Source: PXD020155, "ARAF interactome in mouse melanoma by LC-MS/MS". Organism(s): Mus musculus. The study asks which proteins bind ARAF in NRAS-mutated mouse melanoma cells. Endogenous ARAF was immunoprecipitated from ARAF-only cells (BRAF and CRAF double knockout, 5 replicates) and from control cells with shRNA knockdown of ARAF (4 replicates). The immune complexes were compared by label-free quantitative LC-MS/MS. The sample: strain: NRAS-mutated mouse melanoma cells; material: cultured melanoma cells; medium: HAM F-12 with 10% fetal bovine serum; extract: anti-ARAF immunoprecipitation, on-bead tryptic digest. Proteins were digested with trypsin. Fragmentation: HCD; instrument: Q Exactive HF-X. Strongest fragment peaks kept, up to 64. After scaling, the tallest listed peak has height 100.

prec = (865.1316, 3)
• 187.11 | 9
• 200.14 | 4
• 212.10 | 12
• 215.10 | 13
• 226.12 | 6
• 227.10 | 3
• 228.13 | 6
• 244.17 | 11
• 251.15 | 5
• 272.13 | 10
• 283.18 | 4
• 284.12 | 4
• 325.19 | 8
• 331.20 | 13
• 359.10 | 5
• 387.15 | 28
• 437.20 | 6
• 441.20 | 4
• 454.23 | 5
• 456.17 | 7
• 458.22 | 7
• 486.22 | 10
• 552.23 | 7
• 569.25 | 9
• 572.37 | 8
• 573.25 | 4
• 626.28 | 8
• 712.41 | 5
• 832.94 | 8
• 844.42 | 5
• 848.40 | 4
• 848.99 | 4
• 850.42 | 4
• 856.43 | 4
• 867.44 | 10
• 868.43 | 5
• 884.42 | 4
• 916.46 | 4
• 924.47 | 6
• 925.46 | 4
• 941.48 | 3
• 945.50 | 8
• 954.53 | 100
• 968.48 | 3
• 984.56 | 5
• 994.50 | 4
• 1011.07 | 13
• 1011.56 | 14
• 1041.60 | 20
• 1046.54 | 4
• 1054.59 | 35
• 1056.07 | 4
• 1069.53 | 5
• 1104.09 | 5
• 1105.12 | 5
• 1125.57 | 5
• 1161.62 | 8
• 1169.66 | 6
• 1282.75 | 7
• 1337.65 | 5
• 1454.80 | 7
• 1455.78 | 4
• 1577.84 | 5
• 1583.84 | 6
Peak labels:
- y(2) +PK, 244.17
- y(3) +S, 331.20
- y(5) +IK, 572.37
- y(9), 984.56
- y(10) +G, 1041.60
- y(12) +LK, 1282.75
- y(14) +GD, 1454.80
- y(15) +E, 1583.84
- y(16)^2 +I, 848.99
- y(18)^2 +PN, 954.53
- y(19)^2 +I, 1011.07
- y(20)^2 +S, 1054.59
- y(22)^2 +DV, 1161.62
- b(3) +GDV, 272.13
- b(4) +D, 387.15
- b(5) +V, 486.22
- b(6) +S, 573.25
- y(18)-H2O^2, 945.50
- a(5), 458.22
- int VS, 187.11
- int NI-CO, 200.14
- int PN, 212.10
- int DV, 215.10
- int NI, 228.13
- int KGP, 283.18
- int IPN, 325.19
- int PNIE, 454.23
- int PNIEGD, 626.28
Peptide matches:
- GDVDVSIPNIEGDLKGPSLDIKSPK [99%]
Modified residues: none | Elemental formula: C113H189N29O40 | Mass error: +3.2 ppm | Share of listed intensity explained: 66% | Bonds covered: 14 of 24 | From protein: AHNAK nucleoprotein (Ahnak, E9Q616) | Residues: 2963-2987 | Protein's organism: Mus musculus | Observed mass: 2592.373 Da